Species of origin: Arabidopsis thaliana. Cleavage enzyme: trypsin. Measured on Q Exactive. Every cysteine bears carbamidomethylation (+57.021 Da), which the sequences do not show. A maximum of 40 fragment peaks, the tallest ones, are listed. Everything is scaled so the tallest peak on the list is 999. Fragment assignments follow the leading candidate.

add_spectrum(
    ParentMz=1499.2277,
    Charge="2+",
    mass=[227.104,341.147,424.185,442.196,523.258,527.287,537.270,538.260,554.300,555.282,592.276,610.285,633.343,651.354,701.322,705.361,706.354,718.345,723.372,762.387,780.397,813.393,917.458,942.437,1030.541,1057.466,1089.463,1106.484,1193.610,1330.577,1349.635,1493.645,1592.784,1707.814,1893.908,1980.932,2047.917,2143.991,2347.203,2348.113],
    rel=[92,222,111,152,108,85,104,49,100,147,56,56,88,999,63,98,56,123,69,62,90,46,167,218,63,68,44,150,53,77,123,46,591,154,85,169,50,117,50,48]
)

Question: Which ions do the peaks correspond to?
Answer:
| m/z | ion |
|---|---|
| 227.104 | int. PE |
| 341.147 | int. PEN |
| 442.196 | int. PENT |
| 537.270 | y4-NH3 |
| 554.300 | y4 |
| 555.282 | int. PENTL |
| 651.354 | y5 |
| 718.345 | int. PENTLY |
| 723.372 | b7-H2O |
| 762.387 | y6-H2O |
| 780.397 | y6 |
| 917.458 | y7 |
| 1030.541 | y8 |
| 1193.610 | y9 |
| 1349.635 | y22^2 |
| 1592.784 | y13 |
| 1707.814 | y14 |
| 1893.908 | y15 |
| 1980.932 | y16 |
| 2143.991 | y17 |

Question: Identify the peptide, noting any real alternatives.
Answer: LSVPENTLYSWDPNSTYIHEPPYFK (99%)